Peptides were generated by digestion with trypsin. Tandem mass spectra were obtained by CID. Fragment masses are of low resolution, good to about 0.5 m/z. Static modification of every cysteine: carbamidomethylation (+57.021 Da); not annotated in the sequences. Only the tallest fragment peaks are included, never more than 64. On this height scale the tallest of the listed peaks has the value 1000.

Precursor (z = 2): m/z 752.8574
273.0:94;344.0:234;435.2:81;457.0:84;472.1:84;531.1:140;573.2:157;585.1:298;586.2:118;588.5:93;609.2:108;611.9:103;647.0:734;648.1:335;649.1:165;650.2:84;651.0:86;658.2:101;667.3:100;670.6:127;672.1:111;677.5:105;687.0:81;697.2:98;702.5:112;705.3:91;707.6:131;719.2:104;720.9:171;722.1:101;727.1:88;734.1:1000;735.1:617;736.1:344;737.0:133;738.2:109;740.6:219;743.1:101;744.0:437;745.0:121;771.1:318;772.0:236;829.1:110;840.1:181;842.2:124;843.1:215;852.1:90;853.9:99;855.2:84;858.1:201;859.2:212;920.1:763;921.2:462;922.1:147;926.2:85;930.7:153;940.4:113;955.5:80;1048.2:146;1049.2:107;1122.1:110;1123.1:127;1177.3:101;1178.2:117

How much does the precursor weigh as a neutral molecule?
1503.700 Da, calculated as (m/z − 1.00728) × 2.

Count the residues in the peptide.
12 amino acid residues.

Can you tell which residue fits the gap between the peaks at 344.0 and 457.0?
Spacing 113.0 -> leucine or isoleucine (L/I), residue mass 113.1.

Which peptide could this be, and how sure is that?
{"IDDLQWSPDM(ox)LR": "99%"}

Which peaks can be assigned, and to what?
{"344.0": "b3", "457.0": "b4", "585.1": "b5", "586.2": "b5 13C", "647.0": "y5", "648.1": "y5 13C", "734.1": "y6", "735.1": "y6 13C", "744.0": "parent-18^2+", "771.1": "b6", "840.1": "b7-18", "858.1": "b7", "920.1": "y7", "921.2": "y7 13C", "1048.2": "y8", "1049.2": "y8 13C"}

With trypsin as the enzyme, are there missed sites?
No.

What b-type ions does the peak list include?
b3, b4, b5, b6 and b7.